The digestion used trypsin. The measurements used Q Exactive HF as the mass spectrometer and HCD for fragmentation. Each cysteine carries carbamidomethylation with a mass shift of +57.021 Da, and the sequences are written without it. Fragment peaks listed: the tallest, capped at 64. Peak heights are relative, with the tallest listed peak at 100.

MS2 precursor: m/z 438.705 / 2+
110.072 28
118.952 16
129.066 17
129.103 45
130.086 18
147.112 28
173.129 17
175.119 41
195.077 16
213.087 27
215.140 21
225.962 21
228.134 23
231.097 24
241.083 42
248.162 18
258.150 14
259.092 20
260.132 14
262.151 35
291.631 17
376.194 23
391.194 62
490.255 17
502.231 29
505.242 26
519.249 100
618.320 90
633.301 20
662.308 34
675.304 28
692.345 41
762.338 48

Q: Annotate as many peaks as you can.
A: 175.119 is y1, 228.134 is internal VQ, 231.097 is a2, 241.083 is b2-H2O, 259.092 is b2, 260.132 is y4^2, 262.151 is y2, 391.194 is y3, 502.231 is y4-NH3, 519.249 is y4, 618.320 is y5

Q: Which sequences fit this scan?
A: EEVQESR (prob. 0.99)

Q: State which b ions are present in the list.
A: b2.

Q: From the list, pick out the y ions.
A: y1, y2, y3, y4 and y5.